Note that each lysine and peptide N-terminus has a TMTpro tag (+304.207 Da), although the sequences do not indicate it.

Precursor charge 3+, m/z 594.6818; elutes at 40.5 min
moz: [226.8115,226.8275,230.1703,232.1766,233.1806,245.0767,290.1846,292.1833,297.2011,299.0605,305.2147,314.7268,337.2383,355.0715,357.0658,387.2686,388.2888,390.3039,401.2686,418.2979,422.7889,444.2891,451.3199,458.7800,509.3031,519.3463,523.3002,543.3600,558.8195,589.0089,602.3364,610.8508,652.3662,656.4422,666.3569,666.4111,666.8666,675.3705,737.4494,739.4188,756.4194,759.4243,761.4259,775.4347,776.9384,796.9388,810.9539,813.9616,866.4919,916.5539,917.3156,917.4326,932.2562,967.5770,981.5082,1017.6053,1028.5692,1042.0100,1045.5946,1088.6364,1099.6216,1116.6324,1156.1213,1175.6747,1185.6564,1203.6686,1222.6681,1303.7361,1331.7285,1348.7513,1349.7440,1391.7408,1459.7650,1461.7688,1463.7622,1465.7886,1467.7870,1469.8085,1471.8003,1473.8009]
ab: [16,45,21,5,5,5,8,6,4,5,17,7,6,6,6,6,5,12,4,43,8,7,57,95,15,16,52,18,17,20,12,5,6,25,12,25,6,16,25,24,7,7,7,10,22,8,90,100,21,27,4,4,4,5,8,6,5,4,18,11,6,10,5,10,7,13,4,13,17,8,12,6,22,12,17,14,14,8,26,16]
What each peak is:
y_1 451.3199
y_3 666.4111
y_4 737.4494
y_5 866.4919
y_6 981.5082
y_8 1222.6681
b_3^2 337.2383
b_4^2 401.2686
b_5 916.5539
b_5^2 458.7800
b_6 1045.5946
b_6^2 523.3002
b_7 1116.6324
b_7^2 558.8195
b_8 1203.6686
b_8^2 602.3364
b_9 1331.7285
y_9-18^2 652.3662
b_2-17 543.3600
b_3-17 656.4422
b_6-17 1028.5692
b_8-18 1185.6564
a_6 1017.6053
a_7 1088.6364
a_8 1175.6747
a_9 1303.7361
prec-17^3 589.0089
internal DE 245.0767
intact tag 305.2147
Proposed sequence: RVIQDEASQK
P(correct): 99%
Mods: only the fixed ones
Mass error: -3.2 ppm
Intensity explained: 43%
Cleavages seen: 8 of 9
Neutral mass: 1781.024 Da

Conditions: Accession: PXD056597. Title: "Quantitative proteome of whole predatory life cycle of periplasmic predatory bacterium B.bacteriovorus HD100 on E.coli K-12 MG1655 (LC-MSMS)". The origin of the sample is Bdellovibrio bacteriovorus HD100. Conditions of this sample: strain: HD100 and K-12 MG1655; material: cell pellet; genotype: wild type; medium: Ca/HEPES buffer. The peptides come from proteins digested with trypsin. Instrument used: Orbitrap Fusion Lumos.